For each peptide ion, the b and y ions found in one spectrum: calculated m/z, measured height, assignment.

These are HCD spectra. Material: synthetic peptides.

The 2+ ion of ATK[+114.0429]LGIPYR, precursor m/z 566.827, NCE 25
{173.092, 5.0} "b2";{175.119, 6.0} "y1";{338.182, 3.0} "y2";{415.230, 27.0} "b3";{435.235, 100.0} "y3";
{480.785, 49.0} "y7 2+";{528.314, 29.0} "b4";{531.309, 18.0} "y8 2+";{548.319, 12.0} "y4";{585.336, 6.0} "b5";
{605.341, 94.0} "y5";{698.420, 39.0} "b6";{718.425, 67.0} "y6";{958.536, 3.0} "b8";{960.562, 13.0} "y7"

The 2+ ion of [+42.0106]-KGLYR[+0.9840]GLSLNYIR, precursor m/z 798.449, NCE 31
{171.113, 10.0} "b1";{175.119, 8.0} "y1";{228.134, 7.0} "b2";{288.203, 2.0} "y2";{341.218, 17.0} "b3";
{451.266, 2.0} "y3";{504.282, 10.0} "b4";{565.309, 6.0} "y4";{678.393, 8.0} "y5";{765.425, 22.0} "y6";
{878.509, 10.0} "y7";{918.504, 1.0} "b8";{935.531, 100.0} "y8";{1092.616, 15.0} "y9";{1255.679, 16.0} "y10";
{1425.785, 4.0} "y12"

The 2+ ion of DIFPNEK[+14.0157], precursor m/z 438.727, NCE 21
{229.118, 38.0} "b2";{251.137, 2.0} "y4 2+";{324.671, 30.0} "y5 2+";{376.187, 5.0} "b3";{404.214, 1.0} "y3";
{501.267, 57.0} "y4";{648.335, 100.0} "y5"

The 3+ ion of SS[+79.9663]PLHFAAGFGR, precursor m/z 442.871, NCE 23
{218.619, 8.0} "y4 2+";{232.140, 6.0} "y2";{254.137, 6.0} "y5 2+";{255.038, 34.0} "b2";{301.620, 3.0} "b5 2+";
{363.190, 13.0} "y7 2+";{375.155, 5.0} "b6 2+";{379.209, 11.0} "y3";{410.673, 11.0} "b7 2+";{431.720, 30.0} "y8 2+";
{436.230, 54.0} "y4";{488.262, 11.0} "y9 2+";{507.267, 84.0} "y5";{536.788, 100.0} "y10 2+";{578.305, 38.0} "y6";
{602.233, 7.0} "b5";{620.287, 11.0} "y11 2+";{725.373, 20.0} "y7";{862.432, 4.0} "y8"

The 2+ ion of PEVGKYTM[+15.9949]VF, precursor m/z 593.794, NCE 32
{166.086, 33.0} "y1";{227.103, 100.0} "b2";{265.155, 18.0} "y2";{326.171, 21.0} "b3";{388.203, 2.0} "b7 2+";
{461.721, 26.0} "b8 2+";{511.255, 9.0} "b9 2+";{513.238, 4.0} "y4";{674.351, 5.0} "b6";{775.398, 6.0} "b7";
{861.417, 22.0} "y7";{922.434, 16.0} "b8";{960.486, 33.0} "y8";{1021.502, 5.0} "b9";{1089.529, 13.0} "y9"

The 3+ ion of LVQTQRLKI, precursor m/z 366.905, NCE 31
{132.102, 14.0} "y1";{213.160, 28.0} "b2";{260.197, 17.0} "y2";{341.218, 3.0} "b3";{373.281, 3.0} "y3";
{379.748, 7.0} "y6 2+";{420.259, 4.0} "b7 2+";{443.777, 9.0} "y7 2+";{484.306, 5.0} "b8 2+";{493.311, 7.0} "y8 2+";
{529.382, 12.0} "y4";{657.441, 32.0} "y5";{726.426, 2.0} "b6";{758.488, 100.0} "y6";{886.547, 15.0} "y7"

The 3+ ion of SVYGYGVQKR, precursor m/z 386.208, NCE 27
{175.119, 8.0} "y1";{187.108, 20.0} "b2";{265.674, 1.0} "y4 2+";{294.185, 11.0} "y5 2+";{303.214, 4.0} "y2";
{375.716, 37.0} "y6 2+";{404.227, 61.0} "y7 2+";{431.272, 14.0} "y3";{485.759, 100.0} "y8 2+";{530.341, 6.0} "y4";
{535.293, 2.0} "y9 2+";{587.362, 37.0} "y5";{750.426, 12.0} "y6";{807.447, 20.0} "y7"

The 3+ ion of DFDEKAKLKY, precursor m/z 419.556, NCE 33
{182.081, 100.0} "y1";{263.103, 23.2} "b2";{276.181, 4.2} "y4 2+";{310.176, 86.3} "y2";{311.700, 10.5} "y5 2+";
{375.747, 40.0} "y6 2+";{378.130, 7.4} "b3";{423.260, 83.2} "y3";{440.269, 50.5} "y7 2+";{474.245, 3.2} "b8 2+";
{497.782, 3.2} "y8 2+";{538.293, 9.5} "b9 2+";{551.355, 31.6} "y4";{571.316, 41.1} "y9 2+";{622.392, 80.0} "y5";
{706.304, 5.3} "b6";{750.487, 65.3} "y6";{879.530, 20.0} "y7";{947.483, 3.2} "b8"

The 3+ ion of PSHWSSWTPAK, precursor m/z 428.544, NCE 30
{147.113, 37.0} "y1";{158.105, 5.0} "y3 2+";{161.579, 1.0} "b3 2+";{185.092, 4.0} "b2";{208.629, 3.0} "y4 2+";
{218.150, 24.0} "y2";{254.619, 9.0} "b4 2+";{298.135, 11.0} "b5 2+";{315.203, 100.0} "y3";{322.151, 23.0} "b3";
{341.651, 2.0} "b6 2+";{416.250, 35.0} "y4";{434.690, 7.0} "b7 2+";{485.214, 2.0} "b8 2+";{508.230, 10.0} "b4";
{550.270, 3.0} "y9 2+";{593.786, 4.0} "y10 2+";{595.262, 6.0} "b5";{602.330, 11.0} "y5";{682.294, 12.0} "b6";
{689.362, 17.0} "y6";{776.394, 15.0} "y7";{868.374, 4.0} "b7";{962.473, 6.0} "y8";{969.421, 3.0} "b8"

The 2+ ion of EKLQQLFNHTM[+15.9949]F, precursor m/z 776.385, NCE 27
{258.145, 44.4} "b2";{313.122, 66.7} "y2";{371.229, 100.0} "b3";{414.169, 44.4} "y3";{499.287, 22.2} "b4";
{551.228, 44.4} "y4";{569.804, 11.1} "b9 2+";{620.328, 44.4} "b10 2+";{627.346, 22.2} "b5";{647.816, 11.1} "y10 2+";
{665.271, 66.7} "y5";{693.845, 88.9} "b11 2+";{711.864, 33.3} "y11 2+";{740.430, 33.3} "b6";{812.340, 100.0} "y6";
{887.499, 22.2} "b7";{925.424, 77.8} "y7";{1001.541, 11.1} "b8";{1053.482, 55.6} "y8";{1138.600, 44.4} "b9";
{1181.541, 55.6} "y9";{1239.648, 22.2} "b10";{1294.625, 66.7} "y10"

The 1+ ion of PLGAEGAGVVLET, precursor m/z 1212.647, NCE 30
{211.144, 11.0} "b2";{249.108, 3.0} "y2";{268.166, 21.0} "b3";{339.203, 47.0} "b4";{468.245, 68.0} "b5";
{525.267, 25.0} "b6";{596.304, 47.0} "b7";{653.325, 65.0} "b8";{745.409, 4.0} "y8";{752.394, 100.0} "b9";
{851.462, 79.0} "b10";{964.546, 24.0} "b11";{1093.589, 11.0} "b12"

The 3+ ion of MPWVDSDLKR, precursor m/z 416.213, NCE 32
{175.119, 60.5} "y1";{208.653, 76.3} "y3 2+";{229.101, 2.6} "b2";{303.214, 42.1} "y2";{309.682, 34.2} "y5 2+";
{367.196, 13.2} "y6 2+";{415.180, 7.9} "b3";{416.298, 60.5} "y3";{416.730, 29.0} "y7 2+";{509.769, 21.1} "y8 2+";
{531.325, 13.2} "y4";{558.296, 13.2} "y9 2+";{618.357, 55.3} "y5";{733.384, 100.0} "y6";{832.452, 84.2} "y7";
{1018.532, 26.3} "y8"

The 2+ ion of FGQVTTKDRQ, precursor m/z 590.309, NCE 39
{147.076, 11.0} "y1";{205.097, 25.0} "b2";{303.178, 39.0} "y2";{324.177, 5.0} "y5 2+";{333.156, 55.0} "b3";
{374.701, 10.0} "y6 2+";{418.204, 15.0} "y3";{424.235, 6.0} "y7 2+";{432.224, 3.0} "b4";{488.265, 3.0} "y8 2+";
{516.775, 9.0} "y9 2+";{517.275, 5.0} "b9 2+";{546.299, 20.0} "y4";{647.347, 39.0} "y5";{748.395, 100.0} "y6";
{847.463, 45.0} "y7";{975.522, 5.0} "y8";{1032.543, 10.0} "y9";{1033.542, 4.0} "b9"

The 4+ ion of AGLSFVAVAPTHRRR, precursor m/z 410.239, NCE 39
{129.066, 11.0} "b2";{175.119, 100.0} "y1";{242.150, 14.0} "b3";{274.832, 9.0} "y6 3+";{312.694, 6.0} "y4 2+";
{329.182, 11.0} "b4";{331.220, 4.0} "y2";{363.218, 5.0} "y5 2+";{411.744, 38.0} "y6 2+";{447.262, 47.0} "y7 2+";
{466.269, 2.0} "y12 3+";{476.250, 7.0} "b5";{496.797, 38.0} "y8 2+";{532.315, 64.0} "y9 2+";{575.319, 2.0} "b6";
{581.849, 19.0} "y10 2+";{624.380, 3.0} "y4";{698.900, 4.0} "y12 2+";{745.424, 8.0} "b8";{816.461, 4.0} "b9";
{822.481, 2.0} "y6"